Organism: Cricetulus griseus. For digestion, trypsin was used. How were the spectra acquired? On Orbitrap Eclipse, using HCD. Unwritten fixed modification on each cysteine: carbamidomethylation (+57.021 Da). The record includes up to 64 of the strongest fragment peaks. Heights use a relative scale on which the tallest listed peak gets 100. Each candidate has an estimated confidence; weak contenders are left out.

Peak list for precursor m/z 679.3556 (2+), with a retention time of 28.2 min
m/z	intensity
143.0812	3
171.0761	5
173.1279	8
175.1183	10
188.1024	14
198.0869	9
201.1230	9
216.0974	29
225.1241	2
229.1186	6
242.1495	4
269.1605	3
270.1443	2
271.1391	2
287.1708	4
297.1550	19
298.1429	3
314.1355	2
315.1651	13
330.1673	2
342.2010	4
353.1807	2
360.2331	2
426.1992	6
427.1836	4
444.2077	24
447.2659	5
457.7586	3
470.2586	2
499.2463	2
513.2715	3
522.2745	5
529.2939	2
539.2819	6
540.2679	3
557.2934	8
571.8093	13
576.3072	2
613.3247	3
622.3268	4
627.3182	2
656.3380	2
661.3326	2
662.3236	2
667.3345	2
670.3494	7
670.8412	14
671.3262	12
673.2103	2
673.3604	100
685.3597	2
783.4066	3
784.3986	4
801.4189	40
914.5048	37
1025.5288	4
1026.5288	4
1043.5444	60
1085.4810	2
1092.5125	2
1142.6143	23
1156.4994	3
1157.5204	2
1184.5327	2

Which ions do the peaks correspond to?
175.1183 (y1) | 360.2331 (y3) | 447.2659 (y4) | 576.3072 (y5) | 673.3604 (y6) | 801.4189 (y7) | 914.5048 (y8) | 457.7586 (y8++) | 1043.5444 (y9) | 522.2745 (y9++) | 1142.6143 (y10) | 571.8093 (y10++) | 216.0974 (b2) | 315.1651 (b3) | 444.2077 (b4) | 557.2934 (b5) | 656.3380 (y6-NH3) | 783.4066 (y7-H2O) | 784.3986 (y7-NH3) | 1025.5288 (y9-H2O) | 513.2715 (y9-H2O++) | 613.3247 (y11-H2O++) | 198.0869 (b2-H2O) | 297.1550 (b3-H2O) | 426.1992 (b4-H2O) | 427.1836 (b4-NH3) | 539.2819 (b5-H2O) | 540.2679 (b5-NH3) | 667.3345 (b6-H2O) | 188.1024 (a2) | 287.1708 (a3) | 529.2939 (a5) | 670.3494 (prec-H2O++) | 670.8412 (prec-NH3++) | 173.1279 (internal TV-CO) | 201.1230 (internal TV) | 229.1186 (internal VE) | 242.1495 (internal LQ) | 314.1355 (internal PES) | 330.1673 (internal TVE) | 342.2010 (internal VEL) | 470.2586 (internal VELQ) | 499.2463 (internal PESGK) | 1026.5288 (y9-H2O M+1)

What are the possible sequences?
NTVELQPESGKR
Match probability: 0.99

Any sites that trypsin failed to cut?
Yes, 1; the enzyme did not cut after K11.

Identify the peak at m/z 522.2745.
m/z: 522.2745 | Ion: y9++ | Description: the last 9 residues (ELQPESGKR), charge 2+

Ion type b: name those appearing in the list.
b2, b3, b4 and b5.

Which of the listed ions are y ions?
y1, y3, y4, y5, y6, y7, y8, y9 and y10.